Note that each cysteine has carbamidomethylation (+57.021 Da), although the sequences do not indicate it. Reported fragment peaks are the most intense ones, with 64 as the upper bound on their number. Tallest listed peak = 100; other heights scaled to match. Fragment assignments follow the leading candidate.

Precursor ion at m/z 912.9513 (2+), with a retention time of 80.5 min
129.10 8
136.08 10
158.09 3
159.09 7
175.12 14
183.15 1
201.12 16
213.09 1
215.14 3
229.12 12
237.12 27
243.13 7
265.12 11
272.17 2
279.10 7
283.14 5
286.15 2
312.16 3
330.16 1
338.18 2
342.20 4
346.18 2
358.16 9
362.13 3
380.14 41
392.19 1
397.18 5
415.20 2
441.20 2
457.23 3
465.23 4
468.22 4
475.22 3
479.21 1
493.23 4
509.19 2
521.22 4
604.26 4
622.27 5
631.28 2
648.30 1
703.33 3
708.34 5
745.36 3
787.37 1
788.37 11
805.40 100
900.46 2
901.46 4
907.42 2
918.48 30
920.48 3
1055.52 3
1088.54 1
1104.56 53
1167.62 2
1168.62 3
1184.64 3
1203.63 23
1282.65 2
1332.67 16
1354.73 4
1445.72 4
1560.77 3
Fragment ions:
175.12 y1+
338.18 y2+
708.34 y6+
805.40 y7+
918.48 y8+
1104.56 y9+
1203.63 y10+
1332.67 y11+
1560.77 y13+
265.12 b2+
380.14 b3+
493.23 b4+
622.27 b5+
907.42 b7+
158.09 y1-NH3+
788.37 y7-NH3+
901.46 y8-NH3+
362.13 b3-H2O+
475.22 b4-H2O+
604.26 b5-H2O+
703.33 b6-H2O+
237.12 a2+
465.23 a4+
201.12 int(DI-CO)
215.14 int(IE-CO)
229.12 int(DI)
243.13 int(IE)
279.10 int(YD)
283.14 int(PGQ)
286.15 int(VW)
342.20 int(IEV)
358.16 int(DIE)
397.18 int(PGQN)
415.20 int(EVW)
457.23 int(DIEV)
468.22 int(PGQNA)
631.28 int(PGQNAY)
136.08 immonium Y
159.09 immonium W
Call: TYDIEVWLPGQNAYR
Estimated confidence: very strong, 99%
Mods: none | Molecular formula: C84H121N21O25 | Monoisotopic mass: 1823.8842 Da | Matched intensity: 88% | Backbone bonds with an ion: 10 of 14 | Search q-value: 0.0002 | Measured neutral mass: 1823.888 Da

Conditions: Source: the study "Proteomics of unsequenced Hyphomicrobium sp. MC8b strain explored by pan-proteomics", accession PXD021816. The sample was prepared from Hyphomicrobium sp. MC8b. Differential label-free shotgun proteomics of the unsequenced dichloromethane-degrading bacterium Hyphomicrobium sp. MC8b grown with dichloromethane or methanol as sole carbon source (five biological replicates each in the study), searched against a pan-proteome database of 13 Hyphomicrobium genomes. The aim was to identify proteins needed for dichloromethane degradation, notably the DcmA dehalogenase. Conditions of this sample: strain: MC8b; material: cells; medium: mineral minimal medium; time: exponential phase; genome: PRJEB40967. Protein cleavage by trypsin. The measurements were made on Q Exactive HF.